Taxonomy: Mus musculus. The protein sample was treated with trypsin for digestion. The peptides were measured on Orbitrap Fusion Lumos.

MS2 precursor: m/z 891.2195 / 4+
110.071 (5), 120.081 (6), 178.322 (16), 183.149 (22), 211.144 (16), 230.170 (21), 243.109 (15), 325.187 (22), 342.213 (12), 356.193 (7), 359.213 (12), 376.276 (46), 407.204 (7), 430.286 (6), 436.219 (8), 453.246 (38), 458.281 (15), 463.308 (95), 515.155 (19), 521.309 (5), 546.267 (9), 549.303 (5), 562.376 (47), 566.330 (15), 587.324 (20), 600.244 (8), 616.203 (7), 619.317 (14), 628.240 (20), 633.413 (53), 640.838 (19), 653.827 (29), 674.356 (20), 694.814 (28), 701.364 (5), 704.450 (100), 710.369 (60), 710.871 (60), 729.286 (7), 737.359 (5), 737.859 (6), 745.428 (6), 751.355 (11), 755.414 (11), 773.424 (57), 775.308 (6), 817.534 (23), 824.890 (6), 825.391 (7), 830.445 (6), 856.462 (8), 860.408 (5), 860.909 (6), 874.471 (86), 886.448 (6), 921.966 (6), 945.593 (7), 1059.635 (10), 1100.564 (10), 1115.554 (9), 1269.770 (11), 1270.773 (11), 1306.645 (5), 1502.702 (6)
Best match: [+229.1629]-EVESVTPEHC[+47.9847]IFASNTSALPINQIAAVSK[+229.1629]
Confidence: 0.90
Mods: a TMT 6/10/11-plex tag on the N-terminus, trioxidation on C10 and a TMT 6/10/11-plex tag on K29 | Mass error: +1.4 ppm | Intensity explained: 76% | Protein match: Trifunctional enzyme subunit alpha, mitochondrial (Hadha, Q8BMS1) | Location: 461-489 | Observed mass: 3560.849 Da | Residues whose order the peaks leave open: P7-E8, S14-L19, P20-I21
Ion assignments: {"imm(H)": 110.071, "imm(F)": 120.081, "internal-LP-CO": 183.149, "internal-LP": 211.144, "tag ion": 230.170, "internal-NQ": 243.109, "internal-PIN": 325.187, "internal-INQ": 356.193, "b1": 359.213, "y1": 376.276, "a2": 430.286, "internal-PINQ": 453.246, "b2": 458.281, "y2": 463.308, "internal-PEHC[+47.9847]": 515.155, "y3": 562.376, "internal-PINQI": 566.330, "b3": 587.324, "b9^2": 619.317, "internal-PEHC[+47.9847]I": 628.240, "y4": 633.413, "b4": 674.356, "b10^2": 694.814, "y5": 704.450, "a5": 745.428, "b11^2": 751.355, "b5-H2O": 755.414, "b5": 773.424, "internal-PEHC[+47.9847]IF": 775.308, "y6": 817.534, "b12^2": 824.890, "b12^2 iso1": 825.391, "b6-H2O": 856.462, "b13^2": 860.408, "b13^2 iso1": 860.909, "b6": 874.471, "y7": 945.593, "y8": 1059.635, "b8": 1100.564, "y10": 1269.770, "y10 iso1": 1270.773}